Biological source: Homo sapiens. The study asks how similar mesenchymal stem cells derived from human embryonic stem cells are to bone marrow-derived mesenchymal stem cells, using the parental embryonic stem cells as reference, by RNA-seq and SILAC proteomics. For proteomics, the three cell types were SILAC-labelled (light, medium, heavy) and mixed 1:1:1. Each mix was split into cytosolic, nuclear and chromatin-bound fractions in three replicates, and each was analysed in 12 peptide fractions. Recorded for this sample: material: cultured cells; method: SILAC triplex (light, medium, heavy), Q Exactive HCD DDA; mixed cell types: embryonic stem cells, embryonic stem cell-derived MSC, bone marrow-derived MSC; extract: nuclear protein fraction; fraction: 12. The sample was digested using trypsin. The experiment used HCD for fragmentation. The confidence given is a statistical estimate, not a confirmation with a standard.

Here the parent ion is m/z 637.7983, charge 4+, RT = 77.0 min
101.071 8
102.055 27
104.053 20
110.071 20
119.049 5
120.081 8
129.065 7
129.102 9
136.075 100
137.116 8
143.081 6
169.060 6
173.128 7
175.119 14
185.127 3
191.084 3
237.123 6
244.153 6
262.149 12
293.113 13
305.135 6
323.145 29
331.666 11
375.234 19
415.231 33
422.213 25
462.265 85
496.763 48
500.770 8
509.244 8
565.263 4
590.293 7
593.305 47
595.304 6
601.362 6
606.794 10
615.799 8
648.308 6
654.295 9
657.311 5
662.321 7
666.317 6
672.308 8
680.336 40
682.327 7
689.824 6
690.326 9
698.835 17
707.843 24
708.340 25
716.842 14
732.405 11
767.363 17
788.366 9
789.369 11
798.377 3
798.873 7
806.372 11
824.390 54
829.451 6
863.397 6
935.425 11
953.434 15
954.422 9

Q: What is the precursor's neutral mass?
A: First m/z − 1.00728, then × 4: 2547.164 Da.

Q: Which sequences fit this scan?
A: ANHVSYKPTMTTTYEGSSMSLSR (very high)

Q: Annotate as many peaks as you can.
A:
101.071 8 ?
102.055 27 E immonium
104.053 20 M immonium
110.071 20 H immonium
119.049 5 ?
120.081 8 ?
129.065 7 ?
129.102 9 ?
136.075 100 Y immonium
137.116 8 ?
143.081 6 ?
169.060 6 b(2)-NH3+
173.128 7 ?
175.119 14 y(1)+
185.127 3 ?
191.084 3 ?
237.123 6 ?
244.153 6 ?
262.149 12 y(2)+
293.113 13 int(YE)
305.135 6 b(3)-H2O+
323.145 29 b(3)+
331.666 11 y(6)-H2O++
375.234 19 y(3)+
415.231 33 ?
422.213 25 b(4)+
462.265 85 y(4)+
496.763 48 ?
500.770 8 ?
509.244 8 b(5)+
565.263 4 ?
590.293 7 ?
593.305 47 y(5)+
595.304 6 ?
601.362 6 ?
606.794 10 b(11)-H2O++
615.799 8 b(11)++
648.308 6 ?
654.295 9 b(6)-H2O+
657.311 5 b(12)-H2O++
662.321 7 y(6)-H2O+
666.317 6 b(12)++
672.308 8 b(6)+
680.336 40 y(6)+
682.327 7 ?
689.824 6 ?
690.326 9 ?
698.835 17 ?
707.843 24 b(13)-H2O++
708.340 25 b(13)-H2O++ isotope
716.842 14 b(13)++
732.405 11 ?
767.363 17 y(7)+
788.366 9 y(21)+++
789.369 11 b(14)-H2O++
798.377 3 b(14)++
798.873 7 ?
806.372 11 y(8)-H2O+
824.390 54 y(8)+
829.451 6 ?
863.397 6 ?
935.425 11 y(9)-H2O+
953.434 15 y(9)+
954.422 9 ?